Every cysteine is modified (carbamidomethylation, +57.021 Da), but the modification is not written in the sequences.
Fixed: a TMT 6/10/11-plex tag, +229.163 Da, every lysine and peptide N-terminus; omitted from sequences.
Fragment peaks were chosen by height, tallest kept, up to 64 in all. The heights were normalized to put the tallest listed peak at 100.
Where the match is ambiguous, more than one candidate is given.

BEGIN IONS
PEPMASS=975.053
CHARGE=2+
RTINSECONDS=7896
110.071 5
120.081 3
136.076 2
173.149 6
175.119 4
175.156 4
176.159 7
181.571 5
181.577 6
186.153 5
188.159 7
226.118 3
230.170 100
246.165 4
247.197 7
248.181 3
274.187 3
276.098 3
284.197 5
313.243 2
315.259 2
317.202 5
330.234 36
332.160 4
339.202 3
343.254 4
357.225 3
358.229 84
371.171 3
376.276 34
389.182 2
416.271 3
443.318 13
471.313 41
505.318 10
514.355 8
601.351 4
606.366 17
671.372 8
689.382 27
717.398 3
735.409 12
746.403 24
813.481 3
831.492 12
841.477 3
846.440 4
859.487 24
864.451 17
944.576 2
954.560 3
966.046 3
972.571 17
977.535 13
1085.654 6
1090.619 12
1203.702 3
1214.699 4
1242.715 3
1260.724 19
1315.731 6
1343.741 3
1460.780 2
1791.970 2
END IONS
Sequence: QLW[Dioxidation]GLLIEETEK
ID confidence: 90%
Matched intensity: 82%; Bonds covered: 11 of 11; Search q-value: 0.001; From protein: Spectrin beta chain, non-erythrocytic 1 (Sptbn1, Q62261); Position in protein: 1572-1583; Protein's organism: Mus musculus
Assigned peaks: 376.28 y1 | 505.32 y2 | 606.37 y3 | 735.41 y4 | 864.45 y5 | 977.54 y6 | 1090.62 y7 | 1203.70 y8 | 1260.72 y9 | 358.23 b1 | 471.31 b2 | 689.38 b3 | 746.40 b4 | 859.49 b5 | 972.57 b6 | 1085.65 b7 | 1214.70 b8 | 1343.74 b9 | 717.40 y4-H2O | 846.44 y5-H2O | 1242.72 y9-H2O | 1460.78 y10-H2O | 671.37 b3-H2O | 841.48 b5-H2O | 954.56 b6-H2O | 330.23 a1 | 443.32 a2 | 831.49 a5 | 944.58 a6 | 966.05 p-H2O(2+) | 276.10 internal-W[Dioxidation]G | 284.20 internal-GLL | 332.16 internal-LW[Dioxidation] | 389.18 internal-LW[Dioxidation]G | 230.17 whole tag

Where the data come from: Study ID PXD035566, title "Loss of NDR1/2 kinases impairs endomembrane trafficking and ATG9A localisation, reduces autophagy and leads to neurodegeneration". The sample analysed here came from Mus musculus. Sample conditions: strain: C57BL/6J background; material: hippocampus; time: postnatal day 20; extract: total proteome (phospho-enrichment flow-through), high-pH reversed-phase fraction; tmt mix: 5 control and 5 Ndr1/2 double knockout hippocampi; fraction: high-pH fraction 4. The sample was digested using trypsin. The instrument in this experiment was Orbitrap Eclipse; ions were fragmented by HCD.